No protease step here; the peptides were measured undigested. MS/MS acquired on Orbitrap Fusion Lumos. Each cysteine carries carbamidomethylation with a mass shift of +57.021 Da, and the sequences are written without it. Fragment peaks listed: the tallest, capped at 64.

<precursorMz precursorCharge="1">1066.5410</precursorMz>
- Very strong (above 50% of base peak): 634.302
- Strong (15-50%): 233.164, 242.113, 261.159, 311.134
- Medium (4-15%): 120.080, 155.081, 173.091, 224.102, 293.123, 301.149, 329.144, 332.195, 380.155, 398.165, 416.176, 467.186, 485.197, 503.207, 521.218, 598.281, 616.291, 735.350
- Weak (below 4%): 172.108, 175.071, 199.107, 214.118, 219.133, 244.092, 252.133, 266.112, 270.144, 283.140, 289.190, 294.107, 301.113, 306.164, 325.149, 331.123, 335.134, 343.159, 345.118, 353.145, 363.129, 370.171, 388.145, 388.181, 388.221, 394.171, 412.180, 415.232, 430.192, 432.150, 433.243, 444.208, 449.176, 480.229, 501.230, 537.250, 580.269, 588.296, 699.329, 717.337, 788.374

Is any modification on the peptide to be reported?
None to report.

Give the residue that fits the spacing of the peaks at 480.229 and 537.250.
Here the gap is 57.021, a match for glycine (G) with its residue mass of 57.021.

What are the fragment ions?
219.133 -> y(2) +SL | 306.164 -> y(3) +S | 480.229 -> y(5) +SS | 537.250 -> y(6) +G | 634.302 -> y(7) +P | 735.350 -> y(8) +T | 261.159 -> b(2) +FI | 332.195 -> b(3) +A | 433.243 -> b(4) +T | 616.291 -> y(7)-H2O | 717.337 -> y(8)-H2O | 788.374 -> y(9)-H2O | 233.164 -> a(2) | 155.081 -> int PG | 173.091 -> int AT | 175.071 -> int SS | 199.107 -> int TP | 224.102 -> int PGS-H2O | 242.113 -> int PGS | 252.133 -> int ATP-H2O | 270.144 -> int ATP | 329.144 -> int PGSS | 343.159 -> int TPGS | 416.176 -> int PGSSS | 503.207 -> int PGSSSS | 120.080 -> imm F

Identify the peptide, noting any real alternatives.
FIATPGSSSSL, firm, 99%